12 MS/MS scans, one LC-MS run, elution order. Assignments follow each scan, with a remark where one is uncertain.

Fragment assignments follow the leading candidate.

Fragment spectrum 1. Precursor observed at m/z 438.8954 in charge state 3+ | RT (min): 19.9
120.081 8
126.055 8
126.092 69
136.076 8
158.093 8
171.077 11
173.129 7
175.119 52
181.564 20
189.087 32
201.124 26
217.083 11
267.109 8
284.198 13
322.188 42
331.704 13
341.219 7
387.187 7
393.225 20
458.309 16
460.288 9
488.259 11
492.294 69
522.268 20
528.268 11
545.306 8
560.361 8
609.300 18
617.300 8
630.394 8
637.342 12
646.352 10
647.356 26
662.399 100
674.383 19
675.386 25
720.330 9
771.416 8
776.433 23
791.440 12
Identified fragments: {"175.119": "y1 +R", "488.259": "y4 +QQG", "617.300": "y5 +E", "284.198": "b2 +LK[Acetyl]", "528.268": "b4 +ED", "158.093": "y1-17", "126.092": "K(ac)-17 immonium"}
Match: LK[Acetyl]EDVAEQQGR [very likely]

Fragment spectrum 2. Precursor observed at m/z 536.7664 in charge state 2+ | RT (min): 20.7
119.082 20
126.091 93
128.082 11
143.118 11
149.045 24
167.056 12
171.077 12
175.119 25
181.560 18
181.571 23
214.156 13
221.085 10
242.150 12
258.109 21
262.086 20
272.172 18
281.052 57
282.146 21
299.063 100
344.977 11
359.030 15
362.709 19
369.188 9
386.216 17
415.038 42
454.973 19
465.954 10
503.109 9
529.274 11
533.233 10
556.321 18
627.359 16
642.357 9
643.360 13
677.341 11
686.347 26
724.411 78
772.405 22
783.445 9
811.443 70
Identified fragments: {"175.119": "y1 +R", "386.216": "y3 +PN", "556.321": "y5 +GL", "627.359": "y6 +A", "724.411": "y7 +P", "362.709": "y7^2", "811.443": "y8 +S", "262.086": "b2 +TC[Carbamidomethyl]", "369.188": "y3-17", "242.150": "int AGL"}
Match: TC[Carbamidomethyl]SPAGLPNR [near certain]

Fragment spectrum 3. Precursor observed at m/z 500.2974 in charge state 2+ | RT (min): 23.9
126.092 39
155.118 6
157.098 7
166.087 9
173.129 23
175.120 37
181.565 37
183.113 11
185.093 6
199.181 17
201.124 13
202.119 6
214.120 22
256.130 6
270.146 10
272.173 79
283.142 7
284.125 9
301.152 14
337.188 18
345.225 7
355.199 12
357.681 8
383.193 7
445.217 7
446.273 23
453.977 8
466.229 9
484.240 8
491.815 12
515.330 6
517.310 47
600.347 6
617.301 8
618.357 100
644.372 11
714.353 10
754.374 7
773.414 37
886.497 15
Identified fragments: {"175.120": "y1 +R", "515.330": "y4 +GK[Acetyl]I", "644.372": "y5 +E", "773.414": "y6 +E", "886.497": "y7 +I", "199.181": "a2", "126.092": "K(ac)-17 immonium"}
Match: LIEEGK[Acetyl]IR [near certain]

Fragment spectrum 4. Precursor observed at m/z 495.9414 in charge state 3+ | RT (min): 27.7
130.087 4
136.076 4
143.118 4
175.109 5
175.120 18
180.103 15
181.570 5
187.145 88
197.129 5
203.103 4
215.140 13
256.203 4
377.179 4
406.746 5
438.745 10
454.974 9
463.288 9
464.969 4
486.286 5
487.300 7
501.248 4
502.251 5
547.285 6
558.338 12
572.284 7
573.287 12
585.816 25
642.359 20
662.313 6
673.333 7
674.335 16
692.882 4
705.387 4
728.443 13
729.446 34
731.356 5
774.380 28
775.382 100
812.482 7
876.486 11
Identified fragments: {"175.120": "y1 +R", "585.816": "y9^2", "642.359": "y10^2 +I", "692.882": "y11^2 +T", "203.103": "b2 +TT", "175.109": "a2", "143.118": "K(ac) immonium"}
Match: TTISK[Acetyl]LENRPER [very likely]

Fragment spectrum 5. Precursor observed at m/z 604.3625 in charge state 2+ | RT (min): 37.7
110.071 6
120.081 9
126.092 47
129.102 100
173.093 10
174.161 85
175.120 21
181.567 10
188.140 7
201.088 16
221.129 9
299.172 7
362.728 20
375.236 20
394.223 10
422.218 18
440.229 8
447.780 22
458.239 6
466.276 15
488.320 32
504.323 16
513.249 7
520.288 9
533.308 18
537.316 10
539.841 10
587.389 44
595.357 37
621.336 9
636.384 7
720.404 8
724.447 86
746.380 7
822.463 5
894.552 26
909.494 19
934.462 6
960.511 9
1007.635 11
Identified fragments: {"175.120": "y1 +R", "375.236": "y3 +TV", "488.320": "y4 +I", "587.389": "y5 +V", "724.447": "y6 +H", "362.728": "y6^2", "894.552": "y7 +K[Acetyl]", "447.780": "y7^2", "1007.635": "y8 +L", "504.323": "y8^2", "539.841": "y9^2 +A", "201.088": "b2 +EA", "621.336": "b5 +LK[Acetyl]H", "720.404": "b6 +V", "173.093": "a2", "595.357": "p-18^2", "110.071": "H immonium", "126.092": "K(ac)-17 immonium"}
Match: EALK[Acetyl]HVITVR [near certain]

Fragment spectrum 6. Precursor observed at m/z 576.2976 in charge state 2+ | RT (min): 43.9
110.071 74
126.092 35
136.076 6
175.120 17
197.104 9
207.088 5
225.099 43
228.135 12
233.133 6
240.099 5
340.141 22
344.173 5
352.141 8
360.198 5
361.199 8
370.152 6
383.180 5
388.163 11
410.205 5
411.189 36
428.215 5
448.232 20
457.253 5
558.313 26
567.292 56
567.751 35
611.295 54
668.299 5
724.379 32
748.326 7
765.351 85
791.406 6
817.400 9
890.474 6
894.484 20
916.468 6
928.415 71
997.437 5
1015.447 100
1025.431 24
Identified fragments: {"175.120": "y1 +R", "361.199": "y2 +W", "448.232": "y3 +S", "611.295": "y4 +Y", "724.379": "y5 +I", "894.484": "y6 +K[Acetyl]", "428.215": "b3 +QEK[Acetyl]", "344.173": "y2-17", "240.099": "b2-18", "410.205": "b3-18", "411.189": "b3-17", "567.292": "p-18^2", "126.092": "K(ac)-17 immonium", "136.076": "Y immonium"}
Match: QEK[Acetyl]IYSWR [near certain]

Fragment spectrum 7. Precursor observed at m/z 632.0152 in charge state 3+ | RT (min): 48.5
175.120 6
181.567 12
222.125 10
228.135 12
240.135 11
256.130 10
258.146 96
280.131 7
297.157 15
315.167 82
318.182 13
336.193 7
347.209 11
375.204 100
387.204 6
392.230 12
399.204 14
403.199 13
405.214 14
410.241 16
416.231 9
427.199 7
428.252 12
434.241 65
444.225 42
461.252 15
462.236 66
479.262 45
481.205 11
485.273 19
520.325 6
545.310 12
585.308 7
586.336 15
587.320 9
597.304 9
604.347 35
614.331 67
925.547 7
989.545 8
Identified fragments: {"175.120": "y1 +R", "989.545": "y9", "520.325": "b5", "258.146": "y5-18^2", "925.547": "y9-64"}
Match: HIGIVQQEPVLM[Oxidation]SGTIR [toss-up]; or NSLIKPMSSTSLANFKR [long shot]

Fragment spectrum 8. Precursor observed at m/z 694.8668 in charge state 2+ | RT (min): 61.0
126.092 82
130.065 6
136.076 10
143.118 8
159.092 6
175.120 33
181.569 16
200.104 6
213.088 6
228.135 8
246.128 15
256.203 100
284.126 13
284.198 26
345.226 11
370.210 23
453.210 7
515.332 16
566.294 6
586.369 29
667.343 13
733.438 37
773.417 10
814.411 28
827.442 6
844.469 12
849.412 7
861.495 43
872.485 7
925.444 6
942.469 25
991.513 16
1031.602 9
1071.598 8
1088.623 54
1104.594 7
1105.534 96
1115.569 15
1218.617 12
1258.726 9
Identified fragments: {"175.120": "y1 +R", "453.210": "y3 +YD", "566.294": "y4 +L", "667.343": "y5 +T", "814.411": "y6 +F", "942.469": "y7 +Q", "1105.534": "y8 +Y", "1218.617": "y9 +I", "284.198": "b2 +K[Acetyl]I", "925.444": "y7-17", "143.118": "a1", "256.203": "a2", "126.092": "K(ac)-17 immonium", "136.076": "Y immonium"}
Match: K[Acetyl]IYQFTLYDR [near certain]

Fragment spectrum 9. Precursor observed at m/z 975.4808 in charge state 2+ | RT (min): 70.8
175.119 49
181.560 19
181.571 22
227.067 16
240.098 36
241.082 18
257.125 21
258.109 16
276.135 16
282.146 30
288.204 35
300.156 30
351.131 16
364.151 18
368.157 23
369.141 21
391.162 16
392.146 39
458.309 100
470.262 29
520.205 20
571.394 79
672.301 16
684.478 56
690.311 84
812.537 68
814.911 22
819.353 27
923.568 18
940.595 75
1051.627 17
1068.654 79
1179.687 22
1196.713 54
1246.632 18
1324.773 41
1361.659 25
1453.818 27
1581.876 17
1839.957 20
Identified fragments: {"175.119": "y1 +R", "1246.632": "y11", "1361.659": "y12 +D", "814.911": "y14^2 +PK[Acetyl]"}
Match: SSFPK[Acetyl]DGTEVLQSIEDR [very likely]

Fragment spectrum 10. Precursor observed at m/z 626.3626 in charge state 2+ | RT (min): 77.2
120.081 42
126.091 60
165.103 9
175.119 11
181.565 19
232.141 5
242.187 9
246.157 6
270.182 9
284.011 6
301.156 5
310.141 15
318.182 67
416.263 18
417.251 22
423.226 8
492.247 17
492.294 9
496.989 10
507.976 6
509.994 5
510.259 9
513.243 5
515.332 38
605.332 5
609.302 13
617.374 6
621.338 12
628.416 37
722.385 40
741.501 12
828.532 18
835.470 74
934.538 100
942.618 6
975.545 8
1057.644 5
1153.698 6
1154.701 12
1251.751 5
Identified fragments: {"175.119": "y1 +R", "232.141": "y2 +G", "492.294": "y4 +FL", "621.338": "y5 +E", "722.385": "y6 +T", "835.470": "y7 +I", "934.538": "y8 +V", "318.182": "b2 +FK[Acetyl]", "417.251": "b3 +V", "301.156": "b2-17", "242.187": "int K[Acetyl]V-28", "270.182": "int K[Acetyl]V", "120.081": "F immonium", "126.091": "K(ac)-17 immonium"}
Match: FK[Acetyl]VITEFLGR [near certain]

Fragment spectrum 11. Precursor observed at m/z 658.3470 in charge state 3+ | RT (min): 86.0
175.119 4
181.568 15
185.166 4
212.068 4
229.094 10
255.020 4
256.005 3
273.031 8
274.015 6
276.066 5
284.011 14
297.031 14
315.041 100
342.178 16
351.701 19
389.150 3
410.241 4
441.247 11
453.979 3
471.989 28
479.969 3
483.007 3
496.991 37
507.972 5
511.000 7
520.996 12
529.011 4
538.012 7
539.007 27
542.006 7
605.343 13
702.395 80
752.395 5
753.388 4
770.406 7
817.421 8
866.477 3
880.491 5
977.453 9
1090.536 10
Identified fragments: {"175.119": "y1 +R", "605.343": "y5", "702.395": "y6 +P", "351.701": "y6^2", "817.421": "y7 +D", "977.453": "y8 +C[Carbamidomethyl]", "1090.536": "y9 +L", "229.094": "b2 +NN", "342.178": "b3 +L", "441.247": "b4 +V", "770.406": "b7 +IDT", "212.068": "b2-17", "752.395": "b7-18", "389.150": "int LC[Carbamidomethyl]D"}
Match: NNLVIDTILC[Carbamidomethyl]DPPYGIR [near certain]

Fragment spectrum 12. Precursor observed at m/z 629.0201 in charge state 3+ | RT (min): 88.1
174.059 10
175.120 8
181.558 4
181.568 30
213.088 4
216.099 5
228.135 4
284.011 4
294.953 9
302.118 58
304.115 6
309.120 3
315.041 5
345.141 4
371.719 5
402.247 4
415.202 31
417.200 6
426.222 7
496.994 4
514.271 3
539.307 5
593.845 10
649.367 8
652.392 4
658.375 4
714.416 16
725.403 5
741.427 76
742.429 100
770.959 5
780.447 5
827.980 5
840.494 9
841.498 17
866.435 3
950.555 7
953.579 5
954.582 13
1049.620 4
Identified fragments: {"175.120": "y1 +R", "426.222": "y3 +HN", "539.307": "y4 +L", "652.392": "y5 +L", "780.447": "y6 +Q", "950.555": "y7 +K[Acetyl]", "1049.620": "y8 +V", "593.845": "y9^2 +H", "714.416": "y11^2 +LQ", "770.959": "y12^2 +I", "827.980": "y13^2 +N", "345.141": "b3 +[Acetyl]-STN", "649.367": "y10-17^2", "213.088": "b2-18"}
Match: [Acetyl]-STNILQHVK[Acetyl]QLLHNR [near certain]

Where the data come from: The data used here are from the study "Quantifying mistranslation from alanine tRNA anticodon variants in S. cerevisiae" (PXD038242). The sample originates from Saccharomyces cerevisiae. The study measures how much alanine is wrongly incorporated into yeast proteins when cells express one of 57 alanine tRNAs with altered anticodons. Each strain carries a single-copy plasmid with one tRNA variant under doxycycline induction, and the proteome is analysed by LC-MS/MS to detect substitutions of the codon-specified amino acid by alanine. The digestion used trypsin. These are HCD spectra acquired on Orbitrap Eclipse.